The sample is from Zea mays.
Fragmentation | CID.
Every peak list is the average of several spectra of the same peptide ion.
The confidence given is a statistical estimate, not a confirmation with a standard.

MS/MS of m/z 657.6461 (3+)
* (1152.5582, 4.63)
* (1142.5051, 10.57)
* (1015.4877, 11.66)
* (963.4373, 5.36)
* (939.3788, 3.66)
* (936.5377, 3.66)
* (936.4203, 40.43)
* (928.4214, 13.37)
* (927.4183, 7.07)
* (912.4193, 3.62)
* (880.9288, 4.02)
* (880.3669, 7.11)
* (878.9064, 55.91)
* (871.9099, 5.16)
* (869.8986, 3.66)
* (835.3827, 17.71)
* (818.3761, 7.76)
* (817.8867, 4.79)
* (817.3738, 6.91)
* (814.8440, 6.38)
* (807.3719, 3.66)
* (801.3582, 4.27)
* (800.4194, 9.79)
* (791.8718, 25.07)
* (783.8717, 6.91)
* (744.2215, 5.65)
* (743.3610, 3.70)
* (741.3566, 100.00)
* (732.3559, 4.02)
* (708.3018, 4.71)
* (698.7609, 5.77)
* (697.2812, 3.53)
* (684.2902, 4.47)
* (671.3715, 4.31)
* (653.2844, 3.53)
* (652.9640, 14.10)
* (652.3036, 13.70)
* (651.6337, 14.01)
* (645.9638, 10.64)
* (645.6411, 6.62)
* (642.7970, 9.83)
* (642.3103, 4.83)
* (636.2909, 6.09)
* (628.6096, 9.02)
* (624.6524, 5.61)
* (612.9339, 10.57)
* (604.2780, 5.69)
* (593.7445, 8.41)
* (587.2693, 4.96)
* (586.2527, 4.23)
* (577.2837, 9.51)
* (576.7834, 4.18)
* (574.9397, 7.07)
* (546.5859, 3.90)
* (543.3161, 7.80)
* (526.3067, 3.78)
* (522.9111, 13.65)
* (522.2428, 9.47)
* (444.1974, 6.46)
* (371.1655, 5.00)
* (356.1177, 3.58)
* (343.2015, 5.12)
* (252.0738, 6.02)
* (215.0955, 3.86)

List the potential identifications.
VDSSTPTMHSQEQSIPAR - 99%

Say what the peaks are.
215.0955 b2
343.2015 y3
371.1655 b4-H2O
522.2428 b10 2+
526.3067 y5-NH3
543.3161 y5
576.7834 y10 2+
586.2527 b11 2+
587.2693 b6
642.3103 y11 2+
651.6337 precursor-H2O 3+
671.3715 y6
684.2902 y12-NH3 2+
732.3559 y13-H2O 2+
741.3566 y13 2+
791.8718 y14 2+
800.4194 y7
801.3582 b8-H2O
814.8440 b15 2+
835.3827 y15 2+
869.8986 y16-H2O 2+
878.9064 y16 2+
927.4183 y17-H2O 2+
936.4203 y17 2+
1015.4877 y9
1152.5582 y10

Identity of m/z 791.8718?
m/z 791.8718: y14 2+, the last 14 residues (TPTMHSQEQSIPAR), charge 2+.